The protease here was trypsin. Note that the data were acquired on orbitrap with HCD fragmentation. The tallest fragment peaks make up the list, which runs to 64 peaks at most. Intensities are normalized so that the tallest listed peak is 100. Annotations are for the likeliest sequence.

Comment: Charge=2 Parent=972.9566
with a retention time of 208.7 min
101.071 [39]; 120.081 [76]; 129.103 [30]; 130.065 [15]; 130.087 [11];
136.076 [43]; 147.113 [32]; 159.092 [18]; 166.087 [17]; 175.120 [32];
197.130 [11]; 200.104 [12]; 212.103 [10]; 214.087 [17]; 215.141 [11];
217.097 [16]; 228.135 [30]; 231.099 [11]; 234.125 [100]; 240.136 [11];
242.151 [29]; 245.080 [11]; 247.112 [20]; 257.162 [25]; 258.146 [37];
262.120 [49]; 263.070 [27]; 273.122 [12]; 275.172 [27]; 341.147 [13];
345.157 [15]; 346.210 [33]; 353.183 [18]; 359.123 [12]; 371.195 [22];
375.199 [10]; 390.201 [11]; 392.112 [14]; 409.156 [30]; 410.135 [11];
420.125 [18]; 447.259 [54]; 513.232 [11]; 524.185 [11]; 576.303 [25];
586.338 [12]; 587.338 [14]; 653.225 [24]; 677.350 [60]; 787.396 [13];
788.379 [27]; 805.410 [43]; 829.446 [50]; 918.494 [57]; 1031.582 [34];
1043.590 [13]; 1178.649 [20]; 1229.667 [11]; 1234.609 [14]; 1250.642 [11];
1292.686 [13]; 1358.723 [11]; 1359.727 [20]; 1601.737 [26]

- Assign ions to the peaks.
  immonium Q 101.071 | immonium F 120.081 | y1-H2O 129.103 | y1-NH3 130.087 | y1 147.113 | int(AQ) 200.104 | int(TE) 231.099 | a2 234.125 | int(LQ) 242.151 | int(DE) 245.080 | y2-H2O 257.162 | y2-NH3 258.146 | b2 262.120 | int(M[Oxidation]D) 263.070 | y2 275.172 | b3-CH4SO 345.157 | y3 346.210 | int(DEN) 359.123 | int(M[Oxidation]DE) 392.112 | b3 409.156 | y4 447.259 | b4 524.185 | y5 576.303 | b5 653.225 | y6 677.350 | y7-H2O 787.396 | y7-NH3 788.379 | y7 805.410 | y8 918.494 | y9 1031.582 | y10 1178.649 | y11 1292.686

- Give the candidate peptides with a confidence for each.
  NFM[Oxidation]DENFLLQTETAQK
Certainty: almost certain, 99%
Not ruled out: none close

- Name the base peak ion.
  The peak at m/z 234.125 is the ion a2, which here means the first 2 residues (NF), charge 1+, minus CO.

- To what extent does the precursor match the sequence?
  Theory gives m/z 972.9540; the error is then +2.6 ppm.

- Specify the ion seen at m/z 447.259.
  The peak at m/z 447.259 comes from y4, that is, the last 4 residues (TAQK), charge 1+.